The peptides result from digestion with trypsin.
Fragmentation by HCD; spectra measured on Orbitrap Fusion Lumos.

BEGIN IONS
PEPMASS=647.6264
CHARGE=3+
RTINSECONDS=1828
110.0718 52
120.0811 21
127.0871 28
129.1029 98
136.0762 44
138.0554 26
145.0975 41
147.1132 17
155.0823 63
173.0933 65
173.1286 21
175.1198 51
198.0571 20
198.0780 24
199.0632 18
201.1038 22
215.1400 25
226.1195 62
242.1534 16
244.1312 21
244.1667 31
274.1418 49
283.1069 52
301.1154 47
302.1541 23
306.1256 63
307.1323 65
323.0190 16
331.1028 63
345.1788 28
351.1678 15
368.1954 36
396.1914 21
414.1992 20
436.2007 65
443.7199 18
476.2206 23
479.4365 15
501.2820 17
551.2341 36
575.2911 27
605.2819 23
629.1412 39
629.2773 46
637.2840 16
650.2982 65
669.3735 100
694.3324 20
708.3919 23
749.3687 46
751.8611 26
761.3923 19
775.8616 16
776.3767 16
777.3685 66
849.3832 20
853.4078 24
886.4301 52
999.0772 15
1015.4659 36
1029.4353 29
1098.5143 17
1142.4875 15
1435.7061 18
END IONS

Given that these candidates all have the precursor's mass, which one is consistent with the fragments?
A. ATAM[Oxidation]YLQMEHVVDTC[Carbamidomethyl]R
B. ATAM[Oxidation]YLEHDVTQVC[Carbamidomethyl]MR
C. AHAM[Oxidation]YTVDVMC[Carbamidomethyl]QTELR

Selected: A, ATAM[Oxidation]YLQMEHVVDTC[Carbamidomethyl]R.

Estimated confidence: 0.98
Identified fragments:
immonium H: 110.0718
immonium Y: 136.0762
a2: 145.0975
b2-18: 155.0823
b2: 173.0933
y1: 175.1198
b3-18: 226.1195
int(LQ): 242.1534
b3: 244.1312
y3: 436.2007
y7^2+: 443.7199
y4: 551.2341
y10-17^2+: 629.2773
y5: 650.2982
y11^2+: 694.3324
y6: 749.3687
y12^2+: 775.8616
b7-18: 777.3685
y13^2+: 849.3832
y7: 886.4301
y8: 1015.4659